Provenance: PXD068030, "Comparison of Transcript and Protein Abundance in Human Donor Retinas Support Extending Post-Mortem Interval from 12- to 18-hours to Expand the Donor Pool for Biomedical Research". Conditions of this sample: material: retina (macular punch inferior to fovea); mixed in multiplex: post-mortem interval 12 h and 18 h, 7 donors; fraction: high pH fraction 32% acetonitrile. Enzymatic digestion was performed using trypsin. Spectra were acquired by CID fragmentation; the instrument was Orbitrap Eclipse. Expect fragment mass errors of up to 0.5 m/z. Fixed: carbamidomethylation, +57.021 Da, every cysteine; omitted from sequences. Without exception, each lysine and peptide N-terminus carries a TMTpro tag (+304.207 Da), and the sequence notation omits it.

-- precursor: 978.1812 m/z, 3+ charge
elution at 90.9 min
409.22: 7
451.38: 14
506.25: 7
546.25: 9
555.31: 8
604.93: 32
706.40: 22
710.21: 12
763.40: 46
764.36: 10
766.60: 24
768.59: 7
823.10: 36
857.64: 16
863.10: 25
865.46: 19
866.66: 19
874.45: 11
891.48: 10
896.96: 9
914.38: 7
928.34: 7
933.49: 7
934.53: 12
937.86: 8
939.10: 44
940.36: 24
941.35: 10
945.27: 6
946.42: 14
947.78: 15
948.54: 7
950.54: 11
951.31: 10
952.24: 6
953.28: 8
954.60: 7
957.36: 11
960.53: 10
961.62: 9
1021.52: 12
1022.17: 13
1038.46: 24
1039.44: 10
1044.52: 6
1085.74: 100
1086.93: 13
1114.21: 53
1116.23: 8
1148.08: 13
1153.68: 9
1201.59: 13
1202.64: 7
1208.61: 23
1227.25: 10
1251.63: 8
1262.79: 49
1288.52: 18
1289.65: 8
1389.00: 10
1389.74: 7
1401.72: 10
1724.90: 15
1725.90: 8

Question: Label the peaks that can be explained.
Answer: y4 = 409.22 | y7 = 706.40 | y8 = 763.40 | y9 = 891.48 | y10 = 1038.46 | y11 = 1201.59 | y12 = 1288.52 | y16 = 1724.90 | y16 2+ = 863.10 | b9 2+ = 555.31 | b10 = 1208.61 | b10 2+ = 604.93 | b13 2+ = 766.60 | b14 2+ = 823.10 | b18 2+ = 1085.74 | b19 2+ = 1114.21 | b21 2+ = 1227.25 | b22 2+ = 1262.79 | y9-NH3 = 874.45 | b7-H2O = 933.49 | b7-NH3 = 934.53 | b15-H2O 2+ = 857.64 | b20-H2O 2+ = 1153.68 | b12 2+ or b4 = 710.21 | b16-H2O 2+ or y18-H2O 2+ = 939.10 | y18 2+ or b16 2+ = 947.78 | b17 2+ or b8-NH3 = 1021.52 | y13 or b12-NH3 = 1401.72 | y8 isotope = 764.36 | y10 isotope = 1039.44 | y11 isotope = 1202.64 | y12 isotope = 1289.65 | y16 isotope = 1725.90

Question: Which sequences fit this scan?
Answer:
1. HNPGGPSSAVPLLLSYFQGPEAGPVH, 99%